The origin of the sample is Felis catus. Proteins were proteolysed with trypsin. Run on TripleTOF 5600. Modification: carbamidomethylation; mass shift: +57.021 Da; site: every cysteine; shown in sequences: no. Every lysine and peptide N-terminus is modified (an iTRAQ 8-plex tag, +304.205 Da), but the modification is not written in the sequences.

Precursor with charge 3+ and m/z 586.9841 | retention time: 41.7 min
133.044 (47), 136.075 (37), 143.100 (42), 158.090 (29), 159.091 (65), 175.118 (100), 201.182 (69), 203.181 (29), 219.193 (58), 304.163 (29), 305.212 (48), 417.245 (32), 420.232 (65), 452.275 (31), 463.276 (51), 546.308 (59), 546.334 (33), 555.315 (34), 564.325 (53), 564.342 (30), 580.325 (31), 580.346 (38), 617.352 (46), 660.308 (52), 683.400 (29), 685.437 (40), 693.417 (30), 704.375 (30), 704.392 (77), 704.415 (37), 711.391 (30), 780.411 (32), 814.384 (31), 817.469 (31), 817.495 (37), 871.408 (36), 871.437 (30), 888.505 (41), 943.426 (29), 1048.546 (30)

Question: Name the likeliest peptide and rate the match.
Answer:
1. TGTFCALSTVLER: 99%

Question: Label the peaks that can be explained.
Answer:
133.044  imm(C(cam))
158.090  y(1)-17
175.118  y(1)
304.163  y(2)
305.212  whole tag
417.245  y(3)
463.276  b(2)
546.308  b(3)-18
564.325  b(3)
617.352  y(5)
683.400  a(4)
704.392  y(6)
711.391  b(4)
817.469  y(7)
871.437  b(5)
888.505  y(8)
1048.546  y(9)

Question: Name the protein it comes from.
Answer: Receptor-type tyrosine-protein phosphatase alpha (PTPRA, A0ABI7Y1Q9), residues 759 to 771.

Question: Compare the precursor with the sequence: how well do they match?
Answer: From the calculated m/z, 586.9836, an error of +0.9 ppm follows.

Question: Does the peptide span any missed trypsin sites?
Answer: None were missed.

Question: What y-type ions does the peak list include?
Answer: y1, y2, y3, y5, y6, y7, y8 and y9.